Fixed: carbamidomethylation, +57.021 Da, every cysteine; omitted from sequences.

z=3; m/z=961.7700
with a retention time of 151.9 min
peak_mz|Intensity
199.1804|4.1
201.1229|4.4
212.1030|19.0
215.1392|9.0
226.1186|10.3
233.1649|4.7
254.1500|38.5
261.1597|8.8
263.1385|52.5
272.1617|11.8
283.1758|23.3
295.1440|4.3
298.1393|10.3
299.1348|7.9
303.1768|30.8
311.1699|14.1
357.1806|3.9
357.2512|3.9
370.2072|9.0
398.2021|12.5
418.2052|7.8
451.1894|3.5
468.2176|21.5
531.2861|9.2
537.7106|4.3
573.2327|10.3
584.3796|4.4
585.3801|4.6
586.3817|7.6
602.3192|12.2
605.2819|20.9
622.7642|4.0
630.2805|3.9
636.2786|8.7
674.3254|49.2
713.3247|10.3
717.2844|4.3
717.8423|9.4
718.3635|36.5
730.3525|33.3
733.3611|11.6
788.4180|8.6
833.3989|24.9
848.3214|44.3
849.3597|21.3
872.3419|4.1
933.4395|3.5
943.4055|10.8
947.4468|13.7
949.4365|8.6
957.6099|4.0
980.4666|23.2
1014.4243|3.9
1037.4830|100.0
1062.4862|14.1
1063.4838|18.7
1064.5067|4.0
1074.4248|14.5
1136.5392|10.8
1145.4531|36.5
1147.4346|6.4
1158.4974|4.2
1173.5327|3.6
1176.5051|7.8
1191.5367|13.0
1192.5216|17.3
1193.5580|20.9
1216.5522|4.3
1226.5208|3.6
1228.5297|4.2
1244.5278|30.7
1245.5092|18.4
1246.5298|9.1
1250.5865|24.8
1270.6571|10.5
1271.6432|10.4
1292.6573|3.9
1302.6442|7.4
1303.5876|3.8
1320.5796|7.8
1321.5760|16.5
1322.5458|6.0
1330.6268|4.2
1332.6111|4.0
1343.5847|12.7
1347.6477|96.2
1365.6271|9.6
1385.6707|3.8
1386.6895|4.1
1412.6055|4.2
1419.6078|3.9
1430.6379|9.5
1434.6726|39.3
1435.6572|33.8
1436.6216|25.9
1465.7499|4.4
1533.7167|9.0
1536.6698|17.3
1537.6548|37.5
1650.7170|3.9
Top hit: [+42.0106]-MAAFDM[+15.9949]NDPEAVVSPGGVGFDINCGVR (prob. 75%); or [+42.0106]-M[+15.9949]AAFDMNDPEAVVSPGGVGFDINCGVR (prob. 15%)
The doubt is over which residue is modified.
Protein match: RNA-splicing ligase RtcB homolog (RTCB, Q9Y3I0)
Residues: 99-125
Species: Homo sapiens
Observed mass: 2882.288 Da
Peak assignments under the best match: PGG internal (212.1030), PEA internal (298.1393), SPGG internal (299.1348), PGGV internal (311.1699), y5 (605.2819), y13^2+ (674.3254), y14^2+ (717.8423), y6 (718.3635), y7 (833.3989), y8 (980.4666), y9 (1037.4830), y10 (1136.5392), y11 (1193.5580), y12 (1250.5865), y13-NH3 (1330.6268), y13 (1347.6477), y14 (1434.6726)

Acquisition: The sample material stems from Homo sapiens. Experimental condition: strain: OVISE; material: cultured cells; genotype: ARID1A mutant with tet-inducible wild-type ARID1A; treatment: doxycycline (ARID1A induction); dose: 1 µg/ml; time: 96 h; medium: RPMI 1640 with 10% fetal calf serum. Fragmentation was done with HCD.